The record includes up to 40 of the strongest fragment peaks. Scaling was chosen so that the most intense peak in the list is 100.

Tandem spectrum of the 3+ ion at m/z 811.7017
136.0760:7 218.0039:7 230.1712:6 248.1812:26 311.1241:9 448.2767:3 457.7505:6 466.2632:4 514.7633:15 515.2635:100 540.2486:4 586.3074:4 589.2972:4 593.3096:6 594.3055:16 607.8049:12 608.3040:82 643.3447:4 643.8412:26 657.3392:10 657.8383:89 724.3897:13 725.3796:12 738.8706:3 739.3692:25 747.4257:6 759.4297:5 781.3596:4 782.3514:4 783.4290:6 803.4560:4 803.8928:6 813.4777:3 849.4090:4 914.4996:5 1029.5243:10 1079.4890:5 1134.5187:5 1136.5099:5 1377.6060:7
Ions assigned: 781.3596 [y9]; 1079.4890 [y13]; 540.2486 [y13++]; 1136.5099 [y14 +G]; 589.2972 [b4]; 849.4090 [b6 +PY]; 1134.5187 [b10]; 136.0760 [imm(Y)]; 230.1712 [tag ion]
Leading candidate: (+229.16)-NMGGPYGGGNYGPGGSGGSGGYGGR(+14.02)
Conf.: very low
Close rivals: -
Measured neutral mass: 2432.083 Da

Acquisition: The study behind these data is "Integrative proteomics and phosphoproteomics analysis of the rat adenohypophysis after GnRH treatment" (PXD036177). Source organism: Rattus norvegicus. Sample conditions: material: adenohypophysis; multiplexed conditions: negative control and GnRH (gonadorelin) treated. Cleaved with trypsin. Acquisition details: instrument Q Exactive HF, fragmentation HCD.